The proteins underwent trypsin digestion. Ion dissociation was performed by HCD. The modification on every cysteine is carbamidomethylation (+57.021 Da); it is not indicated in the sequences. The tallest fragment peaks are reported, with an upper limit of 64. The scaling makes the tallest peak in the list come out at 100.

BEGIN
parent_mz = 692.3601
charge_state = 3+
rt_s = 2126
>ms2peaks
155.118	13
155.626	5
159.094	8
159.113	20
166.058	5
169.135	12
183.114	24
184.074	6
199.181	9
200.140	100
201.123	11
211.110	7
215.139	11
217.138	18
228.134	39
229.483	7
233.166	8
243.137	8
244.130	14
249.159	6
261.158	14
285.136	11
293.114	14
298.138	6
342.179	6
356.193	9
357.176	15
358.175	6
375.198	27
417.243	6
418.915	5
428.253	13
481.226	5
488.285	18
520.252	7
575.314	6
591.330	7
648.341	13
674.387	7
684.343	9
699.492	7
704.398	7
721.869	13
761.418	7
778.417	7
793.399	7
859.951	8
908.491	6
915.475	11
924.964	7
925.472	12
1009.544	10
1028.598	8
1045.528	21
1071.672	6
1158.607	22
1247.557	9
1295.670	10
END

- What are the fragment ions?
  * 261.16 = y2 +NK
* 375.20 = y3 +N
* 488.29 = y4 +I
* 1045.53 = y9
* 1158.61 = y10 +L
* 1295.67 = y11 +H
* 648.34 = y11^2
* 721.87 = y12^2 +F
* 778.42 = y13^2 +I
* 859.95 = y14^2 +Y
* 228.13 = b2 +NL
* 357.18 = b3 +E
* 244.13 = y2-17
* 358.18 = y3-17
* 915.48 = y15-18^2
* 211.11 = b2-17
* 200.14 = a2
* 183.11 = internal-LS-18
* 201.12 = internal-LS
* 285.14 = internal-FH
* 293.11 = internal-EY
* 342.18 = internal-INN

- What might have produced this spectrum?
  NLEYIFHLSNENIINNK 99%
Looks chimeric with: IMETFSVFPSPK (2+, m/z 691.86): y4 428.25, y6 674.39, y7 761.42, y8 908.49